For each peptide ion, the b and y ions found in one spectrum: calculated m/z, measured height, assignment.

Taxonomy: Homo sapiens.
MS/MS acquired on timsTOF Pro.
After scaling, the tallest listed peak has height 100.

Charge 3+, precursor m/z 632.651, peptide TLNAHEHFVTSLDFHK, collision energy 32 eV
* pk 215.139 40 = b2
* pk 284.172 26 = y2
* pk 329.182 17 = b3
* pk 400.219 8 = b4
* pk 402.193 28 = b7^2
* pk 431.240 16 = y3
* pk 475.728 45 = b8^2
* pk 525.262 15 = b9^2
* pk 537.278 37 = b5
* pk 546.267 31 = y4
* pk 615.817 41 = y10^2
* pk 619.302 18 = b11^2
* pk 659.351 15 = y5
* pk 666.321 18 = b6
* pk 680.338 26 = y11^2
* pk 733.357 24 = b13^2
* pk 746.383 42 = y6
* pk 748.868 40 = y12^2
* pk 784.386 18 = y13^2
* pk 803.379 66 = b7
* pk 806.891 15 = b14^2
* pk 841.408 100 = y14^2
* pk 847.431 65 = y7
* pk 875.421 14 = b15^2
* pk 897.950 18 = y15^2
* pk 946.499 58 = y8
* pk 950.448 17 = b8
* pk 1049.516 16 = b9
* pk 1093.568 6 = y9
* pk 1150.564 12 = b10
* pk 1230.627 2 = y10
* pk 1496.728 10 = y12

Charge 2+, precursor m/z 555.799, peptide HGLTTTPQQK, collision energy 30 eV
* pk 275.171 79 = y2
* pk 500.283 97 = y4
* pk 611.315 100 = b6
* pk 803.426 56 = y7
* pk 836.426 64 = b8
* pk 916.510 49 = y8
* pk 973.531 9 = y9

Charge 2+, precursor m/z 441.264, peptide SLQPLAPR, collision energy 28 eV
* pk 272.172 16 = y2
* pk 329.182 14 = b3
* pk 343.209 14 = y3
* pk 456.293 5 = y4
* pk 539.319 4 = b5
* pk 553.346 100 = y5
* pk 681.404 14 = y6
* pk 794.488 10 = y7

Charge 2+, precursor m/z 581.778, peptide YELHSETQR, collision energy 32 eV
* pk 293.113 7 = b2
* pk 404.225 68 = y3
* pk 533.268 30 = y4
* pk 543.256 25 = b4
* pk 620.300 100 = y5
* pk 630.288 14 = b5
* pk 757.359 96 = y6
* pk 759.331 12 = b6
* pk 870.443 56 = y7
* pk 988.437 15 = b8
* pk 999.485 26 = y8

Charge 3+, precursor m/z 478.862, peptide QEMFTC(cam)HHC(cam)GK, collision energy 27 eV
* pk 364.165 33 = y3
* pk 389.149 100 = b3
* pk 399.660 64 = y6^2
* pk 450.184 76 = y7^2
* pk 501.224 63 = y4
* pk 523.718 57 = y8^2
* pk 536.210 8 = b8^2
* pk 589.239 43 = y9^2
* pk 637.265 65 = b5
* pk 638.283 43 = y5
* pk 798.313 78 = y6
* pk 899.361 46 = y7
* pk 1046.429 67 = y8

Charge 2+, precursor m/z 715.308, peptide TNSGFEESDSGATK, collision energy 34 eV
* pk 303.130 35 = b3
* pk 463.251 56 = y5
* pk 507.220 33 = b5
* pk 578.278 49 = y6
* pk 665.310 62 = y7
* pk 794.353 100 = y8
* pk 852.337 27 = b8
* pk 923.395 58 = y9
* pk 967.364 21 = b9
* pk 1127.485 66 = y11
* pk 1214.517 5 = y12

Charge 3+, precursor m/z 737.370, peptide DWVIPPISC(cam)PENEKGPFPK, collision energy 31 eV
* pk 302.114 41 = b2
* pk 401.182 51 = b3
* pk 488.287 32 = y4
* pk 514.266 34 = b4
* pk 545.308 24 = y5
* pk 611.319 12 = b5
* pk 800.395 54 = y14^2
* pk 848.922 100 = y15^2
* pk 905.464 37 = y16^2
* pk 954.998 27 = y17^2
* pk 1142.584 22 = y10

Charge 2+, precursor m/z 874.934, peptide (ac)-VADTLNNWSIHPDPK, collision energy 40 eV
* pk 429.198 100 = b4
* pk 656.325 67 = b6
* pk 770.368 81 = b7
* pk 793.420 40 = y7
* pk 956.447 84 = b8
* pk 979.500 30 = y8
* pk 1093.542 27 = y9

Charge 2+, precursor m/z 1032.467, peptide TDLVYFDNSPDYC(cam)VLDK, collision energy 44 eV
* pk 330.166 94 = b3
* pk 429.234 76 = b4
* pk 634.323 79 = y5
* pk 739.366 100 = b6
* pk 797.386 77 = y6
* pk 912.413 9 = y7
* pk 1210.541 77 = y10
* pk 1325.568 35 = y11

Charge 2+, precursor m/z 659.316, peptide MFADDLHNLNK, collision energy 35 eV
* pk 261.156 72 = y2
* pk 465.180 39 = b4
* pk 488.283 72 = y4
* pk 580.207 31 = b5
* pk 625.342 38 = y5
* pk 693.291 45 = b6
* pk 738.426 55 = y6
* pk 830.350 91 = b7
* pk 853.453 20 = y7
* pk 944.393 30 = b8
* pk 968.480 63 = y8
* pk 1039.517 100 = y9
* pk 1057.477 45 = b9
* pk 1186.585 28 = y10

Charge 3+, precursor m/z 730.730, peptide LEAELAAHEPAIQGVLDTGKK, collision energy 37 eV
* pk 243.134 55 = b2
* pk 314.171 41 = b3
* pk 331.198 46 = y6^2
* pk 332.229 58 = y3
* pk 433.277 57 = y4
* pk 443.214 49 = b4
* pk 473.272 60 = y9^2
* pk 531.267 34 = b10^2
* pk 548.304 60 = y5
* pk 613.859 51 = y12^2
* pk 661.388 72 = y6
* pk 687.357 43 = b13^2
* pk 715.867 40 = b14^2
* pk 746.910 59 = y14^2
* pk 760.456 54 = y7
* pk 782.428 36 = y15^2
* pk 817.478 27 = y8
* pk 817.947 73 = y16^2
* pk 835.431 54 = b8
* pk 874.489 60 = y17^2
* pk 939.010 68 = y18^2
* pk 945.536 100 = y9
* pk 964.473 38 = b9
* pk 974.529 24 = y19^2
* pk 1039.050 51 = y20^2
* pk 1058.620 33 = y10
* pk 1132.563 44 = b11
* pk 1226.710 5 = y12
* pk 1245.647 30 = b12
* pk 1355.753 38 = y13

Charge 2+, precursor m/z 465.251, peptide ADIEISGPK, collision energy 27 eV
* pk 301.187 39 = y3
* pk 388.219 32 = y4
* pk 501.303 36 = y5
* pk 630.346 100 = y6
* pk 743.430 97 = y7
* pk 858.457 33 = y8

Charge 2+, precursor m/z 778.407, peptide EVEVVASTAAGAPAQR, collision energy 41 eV
* pk 358.161 37 = b3
* pk 457.229 100 = b4
* pk 471.267 42 = y4
* pk 542.305 24 = y5
* pk 556.298 55 = b5
* pk 599.326 54 = y6
* pk 627.335 37 = b6
* pk 670.363 32 = y7
* pk 714.367 38 = b7
* pk 741.400 57 = y8
* pk 815.415 21 = b8
* pk 842.448 36 = y9
* pk 929.480 56 = y10
* pk 1000.517 41 = y11
* pk 1099.585 39 = y12
* pk 1198.654 24 = y13

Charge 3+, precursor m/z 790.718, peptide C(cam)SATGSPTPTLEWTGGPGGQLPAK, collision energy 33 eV
* pk 315.203 28 = y3
* pk 319.107 30 = b3
* pk 384.224 100 = y8^2
* pk 420.155 46 = b4
* pk 428.287 40 = y4
* pk 441.246 41 = y10^2
* pk 477.176 57 = b5
* pk 491.769 52 = y11^2
* pk 564.208 32 = b6
* pk 584.809 9 = y12^2
* pk 613.367 40 = y6
* pk 649.330 28 = y13^2
* pk 661.261 39 = b7
* pk 762.309 53 = b8
* pk 767.441 37 = y8
* pk 824.462 26 = y9
* pk 859.361 18 = b9
* pk 881.484 47 = y10
* pk 903.973 29 = y18^2
* pk 960.409 21 = b10
* pk 976.000 32 = y20^2
* pk 982.532 52 = y11
* pk 1073.493 32 = b11
* pk 1168.611 31 = y12
* pk 1202.536 36 = b12
* pk 1297.654 36 = y13